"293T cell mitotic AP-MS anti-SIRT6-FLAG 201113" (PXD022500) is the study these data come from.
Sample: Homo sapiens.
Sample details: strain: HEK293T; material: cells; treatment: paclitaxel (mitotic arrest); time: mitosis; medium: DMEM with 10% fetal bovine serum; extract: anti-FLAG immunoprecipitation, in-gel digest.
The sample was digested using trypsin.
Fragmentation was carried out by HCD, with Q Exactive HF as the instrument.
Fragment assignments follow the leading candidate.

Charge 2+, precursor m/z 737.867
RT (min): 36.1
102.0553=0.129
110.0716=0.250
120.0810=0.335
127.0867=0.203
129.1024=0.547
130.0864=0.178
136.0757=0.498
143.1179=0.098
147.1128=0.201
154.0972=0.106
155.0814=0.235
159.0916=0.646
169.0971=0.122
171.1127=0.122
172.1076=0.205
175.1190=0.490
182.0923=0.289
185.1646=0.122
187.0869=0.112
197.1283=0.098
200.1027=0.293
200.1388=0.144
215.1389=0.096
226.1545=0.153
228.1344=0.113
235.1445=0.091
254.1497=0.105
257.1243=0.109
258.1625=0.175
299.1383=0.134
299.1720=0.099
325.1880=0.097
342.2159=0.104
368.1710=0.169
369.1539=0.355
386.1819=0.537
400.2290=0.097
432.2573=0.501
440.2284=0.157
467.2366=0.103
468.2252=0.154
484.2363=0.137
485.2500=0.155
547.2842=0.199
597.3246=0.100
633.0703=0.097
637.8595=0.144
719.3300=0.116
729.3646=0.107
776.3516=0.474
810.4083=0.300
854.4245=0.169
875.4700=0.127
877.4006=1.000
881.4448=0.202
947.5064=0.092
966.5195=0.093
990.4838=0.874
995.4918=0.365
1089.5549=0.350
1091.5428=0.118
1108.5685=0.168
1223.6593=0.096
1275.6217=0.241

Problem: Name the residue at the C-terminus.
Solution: The residue is arginine (R).

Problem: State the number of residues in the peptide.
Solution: Residues: 14.

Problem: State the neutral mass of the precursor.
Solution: M = (m/z − 1.00728) × 2 = 1473.719 Da.

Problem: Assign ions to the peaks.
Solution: 175.1190 is y1 +R | 432.2573 is y4 +SGI | 547.2842 is y5 +D | 719.3300 is y7 +GD | 776.3516 is y8 +G | 877.4006 is y9 +T | 990.4838 is y10 +I | 1089.5549 is y11 +V | 1275.6217 is y12 +W | 200.1027 is b2 +QA | 386.1819 is b3 +W | 485.2500 is b4 +V | 182.0923 is b2-H2O | 368.1710 is b3-H2O | 369.1539 is b3-NH3 | 467.2366 is b4-H2O | 468.2252 is b4-NH3 | 172.1076 is a2 | 143.1179 is GI-CO internal | 171.1127 is GI internal | 197.1283 is IT-H2O internal | 215.1389 is IT internal | 159.0916 is immonium W

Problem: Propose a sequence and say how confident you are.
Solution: QAWVITGGDDSGIR (near certain)

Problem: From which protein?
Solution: tRNA (34-2'-O)-methyltransferase regulator WDR6 (WDR6, Q9NNW5), residues 310 to 323.

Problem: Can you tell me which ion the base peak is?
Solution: m/z 877.4006 represents y9, namely the last 9 residues (TGGDDSGIR), charge 1+.

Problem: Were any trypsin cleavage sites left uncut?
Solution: Zero.